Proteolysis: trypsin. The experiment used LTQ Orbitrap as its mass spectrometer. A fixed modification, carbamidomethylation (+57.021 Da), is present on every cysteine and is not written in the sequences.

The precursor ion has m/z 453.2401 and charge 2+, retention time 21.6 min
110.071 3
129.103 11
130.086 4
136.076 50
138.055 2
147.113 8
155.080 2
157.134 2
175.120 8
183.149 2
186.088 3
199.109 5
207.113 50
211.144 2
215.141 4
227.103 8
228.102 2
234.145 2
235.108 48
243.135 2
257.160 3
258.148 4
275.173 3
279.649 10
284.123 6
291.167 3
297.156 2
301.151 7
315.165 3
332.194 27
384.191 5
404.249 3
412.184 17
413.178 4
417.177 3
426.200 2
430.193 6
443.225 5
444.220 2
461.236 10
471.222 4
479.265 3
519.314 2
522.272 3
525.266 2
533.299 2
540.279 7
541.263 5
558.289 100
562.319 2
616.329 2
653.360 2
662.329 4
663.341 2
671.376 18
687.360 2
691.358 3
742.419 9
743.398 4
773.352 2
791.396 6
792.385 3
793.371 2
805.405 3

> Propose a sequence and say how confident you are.
YAIPEGQK (99%)

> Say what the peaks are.
129.103 is y(1)-H2O, 130.086 is y(1)-NH3, 136.076 is imm. Y, 147.113 is y(1), 183.149 is internal-IP-CO, 186.088 is internal-GQ, 199.109 is internal-PE-CO, 207.113 is a(2), 211.144 is internal-IP, 227.103 is internal-PE, 235.108 is b(2), 257.160 is y(2)-H2O, 258.148 is y(2)-NH3, 275.173 is y(2), 279.649 is y(5)++, 284.123 is internal-PEG, 315.165 is y(3)-NH3, 332.194 is y(3), 412.184 is internal-PEGQ, 443.225 is y(4)-H2O, 461.236 is y(4), 540.279 is y(5)-H2O, 541.263 is y(5)-NH3, 558.289 is y(5), 653.360 is y(6)-H2O, 671.376 is y(6)

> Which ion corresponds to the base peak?
Ion: y(5). m/z: 558.289. Corresponds to the last 5 residues (PEGQK), charge 1+.

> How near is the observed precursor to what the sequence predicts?
The calculated m/z is 453.2400, so the error is +0.2 ppm.

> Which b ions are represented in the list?
b2.

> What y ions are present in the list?
y1, y2, y3, y4, y5 and y6.